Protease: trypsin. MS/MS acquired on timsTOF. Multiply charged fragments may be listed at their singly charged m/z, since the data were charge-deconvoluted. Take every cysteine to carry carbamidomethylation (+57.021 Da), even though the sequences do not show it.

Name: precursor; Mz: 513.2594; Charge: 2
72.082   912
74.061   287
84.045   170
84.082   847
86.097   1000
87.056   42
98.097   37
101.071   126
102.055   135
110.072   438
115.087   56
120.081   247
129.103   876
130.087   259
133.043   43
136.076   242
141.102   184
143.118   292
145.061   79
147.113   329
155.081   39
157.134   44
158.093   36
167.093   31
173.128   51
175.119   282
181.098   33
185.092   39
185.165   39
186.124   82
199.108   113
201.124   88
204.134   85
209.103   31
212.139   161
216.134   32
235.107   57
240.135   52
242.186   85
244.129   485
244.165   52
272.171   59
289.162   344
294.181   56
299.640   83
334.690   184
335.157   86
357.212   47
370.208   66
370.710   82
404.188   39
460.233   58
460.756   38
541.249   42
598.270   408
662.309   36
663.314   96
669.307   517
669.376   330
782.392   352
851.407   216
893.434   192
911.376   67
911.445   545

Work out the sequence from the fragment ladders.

Converting the precursor at m/z 513.2594 (2+) to neutral mass gives 1024.504 Da.

y series (read from the C-terminus; start 19.018, water plus a proton):
y1 175.119: +156.101 = R
y2 289.162: +114.043 = N
y3 404.188: +115.026 = D
y4 541.249: +137.061 = H
y5 598.270: +57.021 = G
y6 669.307: +71.037 = A
y7 782.392: +113.085 = L/I
Delta (MH+ - last y): 243.12 = a gap that could be D + K, or G + W, or R + S

b series, read from the N-terminus, starting from a proton (1.007):
b2 145.061: +144.054 = a gap that could be G + S
b3 244.129: +99.068 = V
b4 357.212: +113.083 = L/I
b? 851.407: +494.195 = a gap, left open
Taking water and the last b ion from MH+ leaves 156.09 = R

Partial sequence: [gap 144.054]VLAGHDNR. Each L may be isoleucine.

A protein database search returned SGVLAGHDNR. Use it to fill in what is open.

The gap of 144.054 is SG, calculated 144.053.
Calculated mass 1024.505 Da; observed 1024.504 Da.

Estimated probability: 0.99
Interpreted peaks:
m/z 72.08: immonium V
m/z 86.10: immonium L/I
m/z 87.06: immonium N
m/z 110.07: immonium H
m/z 145.06: b2
m/z 158.09: y1-NH3
m/z 175.12: y1
m/z 216.13: a3
m/z 244.13: b3
m/z 289.16: y2
m/z 299.64: y5^2
m/z 335.16: y6^2
m/z 357.21: b4
m/z 404.19: y3
m/z 541.25: y4
m/z 598.27: y5
m/z 669.31: y6
m/z 782.39: y7
m/z 851.41: b9